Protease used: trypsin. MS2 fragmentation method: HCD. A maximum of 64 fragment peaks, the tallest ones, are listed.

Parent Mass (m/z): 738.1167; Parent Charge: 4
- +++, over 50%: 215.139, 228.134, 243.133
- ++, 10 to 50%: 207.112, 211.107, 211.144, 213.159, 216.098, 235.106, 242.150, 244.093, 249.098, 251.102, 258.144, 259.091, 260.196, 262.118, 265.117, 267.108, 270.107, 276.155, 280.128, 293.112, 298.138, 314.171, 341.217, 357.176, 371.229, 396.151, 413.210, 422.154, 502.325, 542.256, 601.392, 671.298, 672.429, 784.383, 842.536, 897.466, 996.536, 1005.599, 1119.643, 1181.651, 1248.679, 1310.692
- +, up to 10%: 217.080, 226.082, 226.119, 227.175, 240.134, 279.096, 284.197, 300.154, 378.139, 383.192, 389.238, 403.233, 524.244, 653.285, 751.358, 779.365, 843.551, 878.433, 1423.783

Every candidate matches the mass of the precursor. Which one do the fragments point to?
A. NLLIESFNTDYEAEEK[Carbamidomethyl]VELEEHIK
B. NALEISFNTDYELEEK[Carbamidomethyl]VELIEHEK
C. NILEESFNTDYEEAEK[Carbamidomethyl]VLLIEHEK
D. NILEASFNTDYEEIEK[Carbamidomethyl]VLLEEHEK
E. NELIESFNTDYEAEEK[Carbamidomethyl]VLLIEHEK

Best fit: D
The matched b and y ions number 7 for A, 8 for B, 8 for C, 13 for D and 9 for E.

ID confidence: highly likely
Matched peaks:
276.155	y2
413.210	y3
207.112	y3^2+
542.256	y4
671.298	y5
784.383	y6
897.466	y7
996.536	y8
1181.651	y9
1310.692	y10
1423.783	y11
228.134	b2
341.217	b3
258.144	y2-H2O
524.244	y4-H2O
653.285	y5-H2O
211.107	b2-NH3
314.171	internal-LEA
378.139	internal-EEH-H2O
396.151	internal-EEH
422.154	internal-YEE